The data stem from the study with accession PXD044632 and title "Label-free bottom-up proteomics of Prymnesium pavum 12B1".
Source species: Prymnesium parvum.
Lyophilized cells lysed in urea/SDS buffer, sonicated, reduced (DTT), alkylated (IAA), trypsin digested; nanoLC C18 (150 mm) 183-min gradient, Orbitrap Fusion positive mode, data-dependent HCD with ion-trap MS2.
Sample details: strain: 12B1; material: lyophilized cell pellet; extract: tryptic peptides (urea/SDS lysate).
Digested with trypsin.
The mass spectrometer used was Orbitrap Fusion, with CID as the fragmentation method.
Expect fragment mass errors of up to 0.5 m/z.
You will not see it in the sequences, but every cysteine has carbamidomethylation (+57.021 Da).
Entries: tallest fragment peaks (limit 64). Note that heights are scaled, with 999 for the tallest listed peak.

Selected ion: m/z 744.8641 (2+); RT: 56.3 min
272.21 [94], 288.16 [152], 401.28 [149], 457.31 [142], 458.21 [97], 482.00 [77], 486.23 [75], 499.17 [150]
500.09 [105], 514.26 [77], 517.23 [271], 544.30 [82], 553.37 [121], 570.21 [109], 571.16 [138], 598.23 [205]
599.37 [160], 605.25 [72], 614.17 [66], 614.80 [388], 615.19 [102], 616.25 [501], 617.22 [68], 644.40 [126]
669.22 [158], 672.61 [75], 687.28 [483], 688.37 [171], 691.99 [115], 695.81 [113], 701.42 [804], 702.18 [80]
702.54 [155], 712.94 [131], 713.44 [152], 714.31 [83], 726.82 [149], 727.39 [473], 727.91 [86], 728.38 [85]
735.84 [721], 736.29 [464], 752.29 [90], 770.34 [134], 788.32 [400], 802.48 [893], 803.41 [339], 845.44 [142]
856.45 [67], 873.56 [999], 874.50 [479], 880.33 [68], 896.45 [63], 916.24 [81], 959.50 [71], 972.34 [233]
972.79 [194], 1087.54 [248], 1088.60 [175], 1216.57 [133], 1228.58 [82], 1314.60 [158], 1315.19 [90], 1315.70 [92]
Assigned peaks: y2 +IR at 288.16; y3 +L at 401.28; y5 +NE at 644.40; y6 +G at 701.42; y7 +T at 802.48; y8 +A at 873.56; y10 +DV at 1087.54; y10(2+) at 544.30; y11 +E at 1216.57; b5 at 517.23; b6 +V at 616.25; b7 +A at 687.28; b8 +T at 788.32; b9 +G at 845.44; b10 +N at 959.50; b13 +ELI at 1314.60; y8-NH3 at 856.45; b5-H2O at 499.17; b6-H2O at 598.23; b7-H2O at 669.22; b8-H2O at 770.34; p-H2O(2+) at 735.84; b6 M+1 at 617.22; b7 M+1 at 688.37; y7 M+1 at 803.41; y8 M+1 at 874.50; y10 M+1 at 1088.60
Best hit: SGQEDVATGNELIR, firm, 99%
Chemical formula: C60H101N19O25
Error: -5.3 ppm
Share of listed intensity explained: 62%
Bond coverage: 11 of 13
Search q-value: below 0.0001
Species: Prymnesium parvum
Neutral mass: 1487.714 Da
Stretches of unproven order: S1-Q3